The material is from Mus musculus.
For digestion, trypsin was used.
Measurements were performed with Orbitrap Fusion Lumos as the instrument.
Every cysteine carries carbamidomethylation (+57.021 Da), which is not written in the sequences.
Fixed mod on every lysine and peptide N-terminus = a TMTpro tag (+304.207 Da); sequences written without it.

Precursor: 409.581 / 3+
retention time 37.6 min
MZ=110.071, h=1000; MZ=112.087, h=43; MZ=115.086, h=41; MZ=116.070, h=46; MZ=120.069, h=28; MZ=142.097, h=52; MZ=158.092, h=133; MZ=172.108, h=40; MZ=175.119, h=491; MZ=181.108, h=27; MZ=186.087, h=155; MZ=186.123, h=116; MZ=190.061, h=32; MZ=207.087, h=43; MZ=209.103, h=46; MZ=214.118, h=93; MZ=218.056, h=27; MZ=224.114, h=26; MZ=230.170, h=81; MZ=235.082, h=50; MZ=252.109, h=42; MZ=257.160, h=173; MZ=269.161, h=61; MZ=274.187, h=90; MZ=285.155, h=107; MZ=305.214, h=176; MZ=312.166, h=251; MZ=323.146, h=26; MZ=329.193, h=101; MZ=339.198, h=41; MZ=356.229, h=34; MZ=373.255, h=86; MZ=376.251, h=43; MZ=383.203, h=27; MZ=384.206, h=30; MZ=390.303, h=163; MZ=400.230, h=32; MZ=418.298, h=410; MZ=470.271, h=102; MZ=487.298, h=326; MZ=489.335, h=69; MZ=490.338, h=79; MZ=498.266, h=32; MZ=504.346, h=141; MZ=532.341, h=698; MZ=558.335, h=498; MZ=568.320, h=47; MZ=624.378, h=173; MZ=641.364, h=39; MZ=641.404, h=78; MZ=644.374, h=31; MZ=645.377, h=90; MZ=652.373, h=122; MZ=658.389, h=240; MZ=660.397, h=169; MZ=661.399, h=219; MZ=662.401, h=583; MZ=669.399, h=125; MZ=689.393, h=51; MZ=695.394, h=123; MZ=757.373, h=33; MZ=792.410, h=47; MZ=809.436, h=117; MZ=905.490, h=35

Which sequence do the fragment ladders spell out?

With a charge of 3+, the precursor at m/z 409.581 amounts to 1225.721 Da as a neutral molecule.

For the y series, read from the C-terminus and start from water plus a proton (19.018):
y1 175.119: +156.101 = R
y2 274.187: +99.068 = V
y3 373.255: +99.068 = V
y4 487.298: +114.043 = N
y5 558.335: +71.037 = A
y6 695.394: +137.059 = H
y7 809.436: +114.042 = N
From: last y ion; to: whole peptide (MH+); difference: 417.29 = L/I with the terminal +304.21

b ions, from the N-terminus, starting at a proton (1.007):
b1 418.298: +417.291 = L/I with the terminal +304.21
b2 532.341: +114.043 = N
b3 669.399: +137.058 = H

Peptide: LNHANVVR | calculated mass: 1225.722 Da. Note that the steps do not separate L from I.

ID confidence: very strong, 99%
Matched peaks:
ion	m/z
imm H	110.071
imm R-17	112.087
y1-17	158.092
y1	175.119
int HA-28	181.108
int AN	186.087
int NV-28	186.123
int HA	209.103
int NV	214.118
int NH-28	224.114
int NH	252.109
y2-17	257.160
y2	274.187
int ANV	285.155
intact tag	305.214
int NHA	323.146
y3-17	356.229
y3	373.255
a1	390.303
b1	418.298
y4-17	470.271
y4	487.298
a2	504.346
b2	532.341
y5	558.335
a3	641.404
b3-17	652.373
b3	669.399
y6	695.394
y7-17	792.410
y7	809.436